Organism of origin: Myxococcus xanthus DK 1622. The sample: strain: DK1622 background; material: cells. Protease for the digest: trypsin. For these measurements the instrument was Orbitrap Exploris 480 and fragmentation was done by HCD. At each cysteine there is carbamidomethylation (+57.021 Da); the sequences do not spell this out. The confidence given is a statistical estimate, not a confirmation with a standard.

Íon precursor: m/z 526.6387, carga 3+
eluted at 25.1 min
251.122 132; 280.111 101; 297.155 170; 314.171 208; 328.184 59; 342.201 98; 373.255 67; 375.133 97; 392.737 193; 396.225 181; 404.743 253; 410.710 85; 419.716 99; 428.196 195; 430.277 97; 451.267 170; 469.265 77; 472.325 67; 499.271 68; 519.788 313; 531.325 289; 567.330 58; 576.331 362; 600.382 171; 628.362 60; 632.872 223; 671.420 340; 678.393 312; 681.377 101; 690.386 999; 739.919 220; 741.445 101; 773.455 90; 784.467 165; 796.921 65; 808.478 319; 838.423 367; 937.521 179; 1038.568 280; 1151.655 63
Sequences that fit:
1) VVDLLTEHAQVVVR, probability 99%
Mods: none; Formula: C70H120N20O21; Calculated monoisotopic mass: 1576.8937 Da; Precursor error: +0.4 ppm; Explained intensity: 59%; Bond coverage: 11 of 13; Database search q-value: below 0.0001; Source protein: Adenylosuccinate synthetase (purA, Q1D936); Measured neutral mass: 1576.894 Da
Assignments:
314.171 b3
328.184 internal VDL
342.201 internal DLL
373.255 y3
404.743 y7^2
469.265 y8^2
472.325 y4
519.788 y9^2
567.330 y10-H2O^2
576.331 y10^2
600.382 y5
632.872 y11^2
671.420 y6
681.377 y12-H2O^2
690.386 y12^2
739.919 y13^2
808.478 y7
937.521 y8
1038.568 y9
1151.655 y10
Probably co-isolated: DVCFTAALR (2+), giving b3 375.133, y4 430.277, y5 531.325, y6 678.393, y7 838.423